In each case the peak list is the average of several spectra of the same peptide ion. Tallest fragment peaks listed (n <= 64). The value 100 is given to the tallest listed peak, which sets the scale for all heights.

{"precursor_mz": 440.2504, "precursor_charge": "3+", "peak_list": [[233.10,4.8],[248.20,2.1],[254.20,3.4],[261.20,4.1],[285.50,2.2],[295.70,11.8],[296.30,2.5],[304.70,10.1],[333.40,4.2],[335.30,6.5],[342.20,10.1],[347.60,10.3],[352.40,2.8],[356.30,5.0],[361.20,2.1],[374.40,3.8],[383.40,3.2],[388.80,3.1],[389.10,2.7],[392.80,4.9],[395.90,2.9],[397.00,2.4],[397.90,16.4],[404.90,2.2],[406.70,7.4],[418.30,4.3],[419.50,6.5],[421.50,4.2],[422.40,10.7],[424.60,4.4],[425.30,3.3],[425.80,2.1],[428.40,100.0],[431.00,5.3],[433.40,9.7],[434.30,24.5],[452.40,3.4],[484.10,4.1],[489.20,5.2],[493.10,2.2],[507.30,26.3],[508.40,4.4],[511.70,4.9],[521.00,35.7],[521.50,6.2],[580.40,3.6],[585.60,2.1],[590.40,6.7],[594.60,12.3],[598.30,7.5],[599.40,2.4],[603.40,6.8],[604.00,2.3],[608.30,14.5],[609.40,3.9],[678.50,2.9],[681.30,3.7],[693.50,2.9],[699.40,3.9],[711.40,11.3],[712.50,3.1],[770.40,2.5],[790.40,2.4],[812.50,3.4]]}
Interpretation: IFHLSLTATSTK (0.99)
Intensity explained: 40%
Cleavages seen: 5 of 11
Marked peaks: 233.10 (a2+), 248.20 (y2+), 261.20 (b2+), 295.70 (y6-H2O++), 304.70 (y6++), 361.20 (y7++), 397.90 (b7-H2O++), 433.40 (b8-H2O++), 434.30 (prec-H2O+++), 507.30 (y5+), 508.40 (y5+ isotope), 521.00 (y10-H2O++), 598.30 (b5+), 599.40 (b5+ isotope), 608.30 (y6+), 609.40 (y6+ isotope), 711.40 (b6+), 712.50 (b6+ isotope), 812.50 (b7+)

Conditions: The biological material was derived from Schizosaccharomyces pombe. Fragmentation type: CID. The fragment scans are low resolution (about ±0.5 m/z).